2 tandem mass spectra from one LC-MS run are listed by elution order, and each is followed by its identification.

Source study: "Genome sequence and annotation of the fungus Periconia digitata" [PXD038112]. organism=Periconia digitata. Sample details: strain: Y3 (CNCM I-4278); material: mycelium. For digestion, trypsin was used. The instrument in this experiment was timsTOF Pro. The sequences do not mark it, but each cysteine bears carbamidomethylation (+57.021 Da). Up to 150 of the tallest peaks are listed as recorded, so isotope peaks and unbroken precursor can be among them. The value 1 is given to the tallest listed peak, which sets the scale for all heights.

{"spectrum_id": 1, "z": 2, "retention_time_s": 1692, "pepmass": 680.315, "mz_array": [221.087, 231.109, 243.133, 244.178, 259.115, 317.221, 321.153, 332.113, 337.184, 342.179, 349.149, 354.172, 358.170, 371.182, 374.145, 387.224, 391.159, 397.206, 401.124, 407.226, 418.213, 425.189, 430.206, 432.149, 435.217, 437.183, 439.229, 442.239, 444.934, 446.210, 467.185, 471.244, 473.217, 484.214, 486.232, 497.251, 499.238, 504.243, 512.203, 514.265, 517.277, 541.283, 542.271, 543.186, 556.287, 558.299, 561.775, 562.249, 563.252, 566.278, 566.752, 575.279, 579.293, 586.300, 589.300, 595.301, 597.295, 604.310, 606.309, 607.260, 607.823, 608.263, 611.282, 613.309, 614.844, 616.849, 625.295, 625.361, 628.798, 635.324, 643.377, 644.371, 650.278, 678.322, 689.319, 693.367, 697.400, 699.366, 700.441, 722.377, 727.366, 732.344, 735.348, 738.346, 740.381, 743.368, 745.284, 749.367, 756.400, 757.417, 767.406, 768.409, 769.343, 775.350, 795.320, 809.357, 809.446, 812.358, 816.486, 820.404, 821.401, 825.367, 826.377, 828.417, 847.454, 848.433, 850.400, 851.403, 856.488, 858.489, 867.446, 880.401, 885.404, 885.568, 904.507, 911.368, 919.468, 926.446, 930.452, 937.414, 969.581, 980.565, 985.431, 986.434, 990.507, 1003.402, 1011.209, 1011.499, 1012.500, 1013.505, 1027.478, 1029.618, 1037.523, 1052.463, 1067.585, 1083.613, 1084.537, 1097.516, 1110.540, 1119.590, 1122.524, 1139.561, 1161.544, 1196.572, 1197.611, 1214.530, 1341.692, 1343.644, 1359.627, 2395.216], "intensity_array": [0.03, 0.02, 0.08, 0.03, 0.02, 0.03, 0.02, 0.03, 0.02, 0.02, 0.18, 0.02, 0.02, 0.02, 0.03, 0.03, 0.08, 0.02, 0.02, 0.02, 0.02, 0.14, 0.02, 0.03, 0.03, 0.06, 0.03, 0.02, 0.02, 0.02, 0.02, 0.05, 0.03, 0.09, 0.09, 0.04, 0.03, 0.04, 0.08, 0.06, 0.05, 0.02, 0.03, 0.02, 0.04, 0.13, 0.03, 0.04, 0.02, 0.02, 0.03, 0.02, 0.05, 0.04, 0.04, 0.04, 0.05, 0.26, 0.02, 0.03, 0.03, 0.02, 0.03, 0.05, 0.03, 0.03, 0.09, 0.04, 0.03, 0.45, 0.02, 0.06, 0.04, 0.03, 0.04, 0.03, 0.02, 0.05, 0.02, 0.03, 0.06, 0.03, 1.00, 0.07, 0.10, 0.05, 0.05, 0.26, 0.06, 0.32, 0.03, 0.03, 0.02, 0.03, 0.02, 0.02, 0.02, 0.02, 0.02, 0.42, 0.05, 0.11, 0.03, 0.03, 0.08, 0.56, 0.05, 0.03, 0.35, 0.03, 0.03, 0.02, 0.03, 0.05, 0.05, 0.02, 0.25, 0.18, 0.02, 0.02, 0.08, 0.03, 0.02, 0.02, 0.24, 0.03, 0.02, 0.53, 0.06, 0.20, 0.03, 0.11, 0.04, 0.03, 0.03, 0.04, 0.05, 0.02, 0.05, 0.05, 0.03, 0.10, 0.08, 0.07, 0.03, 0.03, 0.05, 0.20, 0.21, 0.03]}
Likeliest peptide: YGQYIMSCLPK (confidence 99%)
Matched intensity: 28%
Bond coverage: 8 of 10
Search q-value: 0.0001
Species: Periconia digitata
Residues whose order the peaks leave open: L9-K11
Matched peaks: 321.153 a3+, 349.149 b3+, 497.251 y8-H2O++, 517.277 y4+, 586.300 y5-H2O+, 604.310 y5+, 625.295 b5+, 735.348 y6+, 848.433 y7+, 1003.402 b8+, 1011.499 y8+, 1012.500 y8+ isotope, 1122.524 y9-NH3+, 1139.561 y9+, 1196.572 y10+

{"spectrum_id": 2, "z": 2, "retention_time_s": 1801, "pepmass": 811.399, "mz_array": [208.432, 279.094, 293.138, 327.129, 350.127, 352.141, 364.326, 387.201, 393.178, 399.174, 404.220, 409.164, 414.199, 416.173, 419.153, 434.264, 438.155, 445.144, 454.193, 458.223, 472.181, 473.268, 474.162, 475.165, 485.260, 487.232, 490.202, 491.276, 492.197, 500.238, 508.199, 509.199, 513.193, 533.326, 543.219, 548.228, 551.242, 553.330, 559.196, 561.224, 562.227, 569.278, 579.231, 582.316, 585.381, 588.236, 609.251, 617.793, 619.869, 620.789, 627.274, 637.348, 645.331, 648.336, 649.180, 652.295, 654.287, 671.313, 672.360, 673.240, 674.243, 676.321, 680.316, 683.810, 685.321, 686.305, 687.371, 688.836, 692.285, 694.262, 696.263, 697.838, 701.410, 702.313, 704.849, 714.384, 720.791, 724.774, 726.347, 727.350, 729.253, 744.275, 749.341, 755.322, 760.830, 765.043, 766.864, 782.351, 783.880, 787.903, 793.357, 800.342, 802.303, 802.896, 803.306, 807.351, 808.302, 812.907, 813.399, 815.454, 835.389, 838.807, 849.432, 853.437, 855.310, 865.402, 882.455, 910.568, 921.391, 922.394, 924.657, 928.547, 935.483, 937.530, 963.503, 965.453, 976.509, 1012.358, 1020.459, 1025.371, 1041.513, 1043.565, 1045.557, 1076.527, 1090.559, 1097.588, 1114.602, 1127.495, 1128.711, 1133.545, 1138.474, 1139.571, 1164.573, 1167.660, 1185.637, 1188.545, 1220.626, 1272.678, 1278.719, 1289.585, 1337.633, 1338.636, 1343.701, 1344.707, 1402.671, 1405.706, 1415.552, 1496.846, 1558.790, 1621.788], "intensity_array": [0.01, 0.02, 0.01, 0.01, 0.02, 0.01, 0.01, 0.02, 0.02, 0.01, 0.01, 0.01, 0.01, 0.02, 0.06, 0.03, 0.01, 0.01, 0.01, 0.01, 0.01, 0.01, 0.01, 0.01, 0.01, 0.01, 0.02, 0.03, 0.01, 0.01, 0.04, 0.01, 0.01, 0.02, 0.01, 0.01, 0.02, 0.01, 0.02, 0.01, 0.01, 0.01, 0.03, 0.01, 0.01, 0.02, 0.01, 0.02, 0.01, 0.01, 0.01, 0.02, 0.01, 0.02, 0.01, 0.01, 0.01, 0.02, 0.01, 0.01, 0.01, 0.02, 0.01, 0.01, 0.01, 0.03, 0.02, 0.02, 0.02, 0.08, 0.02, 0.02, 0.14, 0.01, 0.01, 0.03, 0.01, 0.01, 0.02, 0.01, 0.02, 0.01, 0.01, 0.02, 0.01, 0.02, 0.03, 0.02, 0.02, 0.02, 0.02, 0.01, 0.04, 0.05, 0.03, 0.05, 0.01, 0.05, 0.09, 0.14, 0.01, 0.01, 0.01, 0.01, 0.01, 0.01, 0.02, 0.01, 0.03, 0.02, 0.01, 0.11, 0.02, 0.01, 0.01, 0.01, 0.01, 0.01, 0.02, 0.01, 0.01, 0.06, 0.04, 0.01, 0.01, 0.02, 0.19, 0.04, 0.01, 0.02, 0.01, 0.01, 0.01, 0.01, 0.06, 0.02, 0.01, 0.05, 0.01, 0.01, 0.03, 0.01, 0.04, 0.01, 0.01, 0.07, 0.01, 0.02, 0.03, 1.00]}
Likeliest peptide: YDASAADINPIGSISK (confidence 99%)
Matched intensity: 56%
Bond coverage: 10 of 15
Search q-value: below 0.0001
Species: Periconia digitata
Residues whose order the peaks leave open: Y1-D2, P10-I11, S13-K16
Matched peaks: 279.094 b2+, 350.127 b3+, 419.153 b4-H2O+, 434.264 y4+, 473.268 y5-H2O+, 490.202 b5-H2O+, 491.276 y5+, 508.199 b5+, 509.199 b5+ isotope, 551.242 a6+, 561.224 b6-H2O+, 562.227 b6-H2O+ isotope, 579.231 b6+, 672.360 y14++, 694.262 b7+, 701.410 y7+, 802.896 parent-NH3++, 807.351 b8+, 815.454 y8+, 921.391 b9+, 922.394 b9+ isotope, 928.547 y9+, 1043.565 y10+, 1097.588 y11-NH3+, 1114.602 y11+, 1185.637 y12+, 1188.545 b12+, 1272.678 y13+, 1343.701 y14+, 1344.707 y14+ isotope, 1621.788 parent+